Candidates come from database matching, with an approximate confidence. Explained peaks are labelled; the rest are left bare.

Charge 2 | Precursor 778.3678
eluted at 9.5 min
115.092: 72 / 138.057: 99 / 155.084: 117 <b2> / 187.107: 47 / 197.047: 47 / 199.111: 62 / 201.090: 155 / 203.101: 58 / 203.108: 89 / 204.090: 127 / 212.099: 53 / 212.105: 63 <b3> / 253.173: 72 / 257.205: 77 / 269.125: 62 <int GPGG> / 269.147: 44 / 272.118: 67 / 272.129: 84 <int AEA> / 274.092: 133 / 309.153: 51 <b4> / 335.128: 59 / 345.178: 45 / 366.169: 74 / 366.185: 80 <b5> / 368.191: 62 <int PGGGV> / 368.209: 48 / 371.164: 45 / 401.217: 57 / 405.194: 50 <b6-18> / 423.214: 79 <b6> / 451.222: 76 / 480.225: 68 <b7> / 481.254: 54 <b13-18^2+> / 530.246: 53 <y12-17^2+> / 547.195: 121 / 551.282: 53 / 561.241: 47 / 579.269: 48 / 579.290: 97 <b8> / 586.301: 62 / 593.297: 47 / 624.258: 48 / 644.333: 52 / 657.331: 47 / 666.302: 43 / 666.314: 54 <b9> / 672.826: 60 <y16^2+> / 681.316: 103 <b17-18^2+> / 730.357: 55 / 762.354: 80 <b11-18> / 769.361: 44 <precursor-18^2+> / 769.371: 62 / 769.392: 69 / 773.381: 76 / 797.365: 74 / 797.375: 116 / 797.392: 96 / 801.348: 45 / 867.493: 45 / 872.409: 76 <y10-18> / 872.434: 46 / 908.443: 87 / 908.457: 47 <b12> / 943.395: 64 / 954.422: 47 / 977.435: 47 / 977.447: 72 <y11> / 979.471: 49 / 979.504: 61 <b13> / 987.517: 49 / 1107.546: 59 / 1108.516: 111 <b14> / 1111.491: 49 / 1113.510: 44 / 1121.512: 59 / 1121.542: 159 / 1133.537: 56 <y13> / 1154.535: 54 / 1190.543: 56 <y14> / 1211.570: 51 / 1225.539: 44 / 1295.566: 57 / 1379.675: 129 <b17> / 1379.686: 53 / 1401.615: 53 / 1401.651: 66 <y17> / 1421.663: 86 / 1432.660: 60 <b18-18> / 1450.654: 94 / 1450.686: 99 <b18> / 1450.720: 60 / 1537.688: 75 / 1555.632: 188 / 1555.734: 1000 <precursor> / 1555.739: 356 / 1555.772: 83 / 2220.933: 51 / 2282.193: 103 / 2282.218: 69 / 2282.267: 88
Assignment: GPGPGGGVSGGKAEAEAAS
Est. probability: 99%
Mods: none
Mass error: -4.1 ppm
Taxon: Homo sapiens
Precursor neutral mass: 1554.721 Da

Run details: Taxonomy: Homo sapiens. The sample: run type: fraction series; strain: IHW09090; material: HLA-homozygous B lymphoblastoid cells; medium: RPMI with 15% fetal bovine serum and sodium pyruvate; extract: HLA-DQ-bound peptides (SPVL3 antibody affinity eluate); fraction: RP-HPLC fraction 15. Prep note: protease digestion skipped. Note that the instrument was TripleTOF 5600.